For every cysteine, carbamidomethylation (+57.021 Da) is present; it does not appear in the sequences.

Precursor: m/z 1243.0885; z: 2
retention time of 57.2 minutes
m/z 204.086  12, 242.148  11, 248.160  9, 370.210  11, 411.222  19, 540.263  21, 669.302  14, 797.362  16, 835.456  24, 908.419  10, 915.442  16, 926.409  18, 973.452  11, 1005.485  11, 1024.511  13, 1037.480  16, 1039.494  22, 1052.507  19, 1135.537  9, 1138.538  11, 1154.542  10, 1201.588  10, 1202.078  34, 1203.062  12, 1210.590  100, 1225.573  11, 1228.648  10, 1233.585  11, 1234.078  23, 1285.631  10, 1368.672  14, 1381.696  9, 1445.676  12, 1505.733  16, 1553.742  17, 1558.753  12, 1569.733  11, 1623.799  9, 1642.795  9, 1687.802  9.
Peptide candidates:
1. LQQFFNHHM[Oxidation]FVLEQEEYTK with an M+1 precursor, almost certain
Theoretical neutral mass: 2483.1580 Da | Explained intensity: 70% | Bond coverage: 12 of 18 | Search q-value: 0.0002 | Residues whose order the peaks leave open: L1-Q2, F4-H7, F10-V11, T18-K19
Peak assignments: 248.160 is y2 | 411.222 is y3 | 540.263 is y4 | 669.302 is y5 | 797.362 is y6 | 926.409 is y7 | 1039.494 is y8 | 1285.631 is y10 | 1569.733 is y12 | 242.148 is b2 | 370.210 is b3 | 915.442 is b7 | 1052.507 is b8 | 1445.676 is b11 | 1558.753 is b12 | 1687.802 is b13 | 908.419 is b14^2 | 1037.480 is b16^2 | 1368.672 is y11-64 | 1505.733 is y12-64 | 1135.537 is b9-64 | 1623.799 is b13-64 | 1024.511 is a8 | 1210.590 is precursor-64^2 | 1233.585 is precursor-18^2 | 1234.078 is precursor-17^2

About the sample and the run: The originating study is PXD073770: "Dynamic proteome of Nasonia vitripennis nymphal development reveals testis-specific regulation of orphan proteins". The biological source of the sample is Nasonia vitripennis. Digested with trypsin. Measurements were performed with Q Exactive HF as the instrument.